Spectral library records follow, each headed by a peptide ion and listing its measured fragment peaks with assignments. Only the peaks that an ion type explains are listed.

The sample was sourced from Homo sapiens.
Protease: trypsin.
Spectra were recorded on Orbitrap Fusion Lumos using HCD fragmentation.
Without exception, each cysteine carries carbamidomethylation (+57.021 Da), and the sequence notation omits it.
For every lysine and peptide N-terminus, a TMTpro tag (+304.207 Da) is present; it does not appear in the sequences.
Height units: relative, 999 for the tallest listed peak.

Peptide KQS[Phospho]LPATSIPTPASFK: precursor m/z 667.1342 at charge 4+
(120.081, 265) "imm(F)"
(141.102, 224) "int PA-CO"
(169.097, 290) "int PA"
(171.112, 163) "int PT-CO"
(199.107, 202) "int PT"
(256.129, 148) "int PAS"
(418.253, 157) "y5-H2O 2+"
(427.258, 679) "y5 2+"
(451.320, 999) "y1"
(467.801, 186) "b3-H3PO4 2+"
(524.343, 896) "b4-H3PO4 2+"
(573.332, 195) "b4 2+"
(598.387, 460) "y2"
(608.388, 138) "b6-H3PO4 2+"
(657.376, 181) "b6 2+"
(658.912, 150) "b7-H3PO4 2+"
(685.419, 905) "y3"
(698.895, 247) "b7-H2O 2+"
(702.428, 421) "b8-H3PO4 2+"
(742.410, 661) "b8-H2O 2+"
(756.456, 398) "y4"
(758.969, 297) "b9-H3PO4 2+"
(798.952, 619) "b9-H2O 2+"
(853.508, 640) "y5"
(1051.607, 199) "y7"
Certainty: firm